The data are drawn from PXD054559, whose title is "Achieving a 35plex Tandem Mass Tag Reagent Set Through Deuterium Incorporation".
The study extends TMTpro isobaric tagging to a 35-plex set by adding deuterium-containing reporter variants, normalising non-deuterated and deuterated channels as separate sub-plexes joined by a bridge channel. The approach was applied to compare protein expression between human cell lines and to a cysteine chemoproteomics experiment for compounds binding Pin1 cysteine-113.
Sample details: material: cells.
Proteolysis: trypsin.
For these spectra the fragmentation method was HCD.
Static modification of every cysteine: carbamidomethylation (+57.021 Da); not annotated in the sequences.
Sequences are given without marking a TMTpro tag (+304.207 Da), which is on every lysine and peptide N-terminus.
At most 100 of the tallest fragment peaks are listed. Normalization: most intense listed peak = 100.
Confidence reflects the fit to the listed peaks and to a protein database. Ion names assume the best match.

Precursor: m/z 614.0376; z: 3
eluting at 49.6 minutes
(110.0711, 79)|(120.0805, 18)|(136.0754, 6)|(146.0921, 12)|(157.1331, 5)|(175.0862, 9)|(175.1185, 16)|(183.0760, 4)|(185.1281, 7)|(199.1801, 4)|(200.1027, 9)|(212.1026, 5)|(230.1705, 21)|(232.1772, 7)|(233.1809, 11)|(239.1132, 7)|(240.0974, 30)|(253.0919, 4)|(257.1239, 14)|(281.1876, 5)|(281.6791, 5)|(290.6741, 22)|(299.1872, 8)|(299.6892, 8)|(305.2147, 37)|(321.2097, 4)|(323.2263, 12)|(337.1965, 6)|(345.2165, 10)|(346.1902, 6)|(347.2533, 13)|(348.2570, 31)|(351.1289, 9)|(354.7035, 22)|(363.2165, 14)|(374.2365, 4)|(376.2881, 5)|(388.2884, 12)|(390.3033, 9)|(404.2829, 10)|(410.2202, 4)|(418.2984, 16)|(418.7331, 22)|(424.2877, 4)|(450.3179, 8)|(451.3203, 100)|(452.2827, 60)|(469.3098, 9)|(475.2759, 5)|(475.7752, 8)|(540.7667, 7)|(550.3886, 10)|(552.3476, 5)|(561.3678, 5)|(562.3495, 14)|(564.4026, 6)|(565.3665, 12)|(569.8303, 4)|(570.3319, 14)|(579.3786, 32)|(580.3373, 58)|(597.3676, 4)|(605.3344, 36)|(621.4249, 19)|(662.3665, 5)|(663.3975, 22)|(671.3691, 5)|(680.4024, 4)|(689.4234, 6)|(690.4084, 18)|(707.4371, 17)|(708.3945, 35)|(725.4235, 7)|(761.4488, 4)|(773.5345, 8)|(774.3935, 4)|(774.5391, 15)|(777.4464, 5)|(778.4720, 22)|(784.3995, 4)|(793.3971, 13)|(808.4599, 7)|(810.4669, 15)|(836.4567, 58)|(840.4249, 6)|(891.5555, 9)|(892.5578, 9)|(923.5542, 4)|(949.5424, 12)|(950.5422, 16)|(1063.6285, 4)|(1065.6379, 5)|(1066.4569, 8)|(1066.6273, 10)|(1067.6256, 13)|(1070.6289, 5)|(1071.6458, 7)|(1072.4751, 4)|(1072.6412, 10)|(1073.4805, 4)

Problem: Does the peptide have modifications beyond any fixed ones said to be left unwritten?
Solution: No, there is none to report.

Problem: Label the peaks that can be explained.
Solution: [(451.3203, "y1 +K"), (579.3786, "y2 +Q"), (707.4371, "y3 +Q"), (778.4720, "y4 +A"), (891.5555, "y5 +L"), (452.2827, "b1 +F"), (580.3373, "b2 +Q"), (708.3945, "b3 +Q"), (836.4567, "b4 +Q"), (949.5424, "b5 +I"), (561.3678, "y2-H2O"), (562.3495, "y2-NH3"), (281.6791, "y2-NH3(2+)"), (689.4234, "y3-H2O"), (690.4084, "y3-NH3"), (761.4488, "y4-NH3"), (424.2877, "a1"), (552.3476, "a2"), (680.4024, "a3"), (808.4599, "a4"), (120.0805, "immonium F"), (305.2147, "intact tag"), (892.5578, "y5 M+1")]

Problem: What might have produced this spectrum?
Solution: FQQQILAQQK (firm, 99%)

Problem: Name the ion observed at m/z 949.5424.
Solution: The ion at m/z 949.5424 is b5, corresponding to the first 5 residues (FQQQI), charge 1+.

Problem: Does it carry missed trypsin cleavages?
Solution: No missed cleavages.

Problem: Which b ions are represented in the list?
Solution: b1, b2, b3, b4 and b5.